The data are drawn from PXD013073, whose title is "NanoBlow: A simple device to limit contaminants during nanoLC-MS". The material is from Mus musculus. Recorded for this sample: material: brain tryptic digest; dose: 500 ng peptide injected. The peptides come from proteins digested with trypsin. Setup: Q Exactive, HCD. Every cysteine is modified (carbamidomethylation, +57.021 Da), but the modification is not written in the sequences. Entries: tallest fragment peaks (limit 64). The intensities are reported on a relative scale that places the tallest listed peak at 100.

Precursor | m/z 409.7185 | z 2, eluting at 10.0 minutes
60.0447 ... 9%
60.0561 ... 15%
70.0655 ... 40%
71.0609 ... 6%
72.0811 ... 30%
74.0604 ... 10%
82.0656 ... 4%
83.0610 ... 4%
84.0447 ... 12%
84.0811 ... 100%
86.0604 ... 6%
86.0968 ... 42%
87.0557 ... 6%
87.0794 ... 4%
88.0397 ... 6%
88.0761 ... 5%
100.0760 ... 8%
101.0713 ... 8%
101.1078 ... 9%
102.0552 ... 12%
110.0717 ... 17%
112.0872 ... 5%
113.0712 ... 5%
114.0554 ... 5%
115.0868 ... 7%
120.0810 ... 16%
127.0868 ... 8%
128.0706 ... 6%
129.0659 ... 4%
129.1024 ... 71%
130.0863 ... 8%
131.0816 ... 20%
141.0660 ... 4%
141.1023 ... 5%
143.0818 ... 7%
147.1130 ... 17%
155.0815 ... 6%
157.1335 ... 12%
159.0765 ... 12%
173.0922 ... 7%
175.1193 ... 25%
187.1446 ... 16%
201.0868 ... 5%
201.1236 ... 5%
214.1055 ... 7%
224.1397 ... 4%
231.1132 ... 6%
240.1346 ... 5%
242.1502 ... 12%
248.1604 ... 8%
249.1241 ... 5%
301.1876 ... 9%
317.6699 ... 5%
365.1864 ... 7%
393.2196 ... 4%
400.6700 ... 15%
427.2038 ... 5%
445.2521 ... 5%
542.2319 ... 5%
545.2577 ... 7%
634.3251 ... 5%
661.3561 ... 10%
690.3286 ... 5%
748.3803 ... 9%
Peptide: KEDLEGK
Confidence: fairly high, 85%
Other contenders: another sequence or form (very low, 15%)
Modifications: none; Mass error: +5.2 ppm; Share of listed intensity explained: 37%; Bonds covered: 2 of 6; Protein: Heat shock protein 105 kDa (Hsph1, Q61699); Residues the ladder does not order: E2-G6
Marked peaks:
60.0447 ... 9% n/a
60.0561 ... 15% n/a
70.0655 ... 40% n/a
71.0609 ... 6% n/a
72.0811 ... 30% n/a
74.0604 ... 10% n/a
82.0656 ... 4% n/a
83.0610 ... 4% n/a
84.0447 ... 12% imm E-H2O
84.0811 ... 100% imm K-NH3
86.0604 ... 6% n/a
86.0968 ... 42% imm L/I
87.0557 ... 6% n/a
87.0794 ... 4% n/a
88.0397 ... 6% imm D
88.0761 ... 5% n/a
100.0760 ... 8% n/a
101.0713 ... 8% n/a
101.1078 ... 9% a1
102.0552 ... 12% imm E
110.0717 ... 17% n/a
112.0872 ... 5% n/a
113.0712 ... 5% n/a
114.0554 ... 5% n/a
115.0868 ... 7% n/a
120.0810 ... 16% n/a
127.0868 ... 8% n/a
128.0706 ... 6% n/a
129.0659 ... 4% n/a
129.1024 ... 71% y1-H2O
130.0863 ... 8% y1-NH3
131.0816 ... 20% n/a
141.0660 ... 4% n/a
141.1023 ... 5% n/a
143.0818 ... 7% n/a
147.1130 ... 17% y1
155.0815 ... 6% n/a
157.1335 ... 12% n/a
159.0765 ... 12% n/a
173.0922 ... 7% n/a
175.1193 ... 25% n/a
187.1446 ... 16% n/a
201.0868 ... 5% n/a
201.1236 ... 5% n/a
214.1055 ... 7% n/a
224.1397 ... 4% n/a
231.1132 ... 6% n/a
240.1346 ... 5% b2-H2O
242.1502 ... 12% n/a
248.1604 ... 8% n/a
249.1241 ... 5% n/a
301.1876 ... 9% n/a
317.6699 ... 5% n/a
365.1864 ... 7% n/a
393.2196 ... 4% n/a
400.6700 ... 15% n/a
427.2038 ... 5% n/a
445.2521 ... 5% n/a
542.2319 ... 5% n/a
545.2577 ... 7% n/a
634.3251 ... 5% n/a
661.3561 ... 10% n/a
690.3286 ... 5% y6
748.3803 ... 9% n/a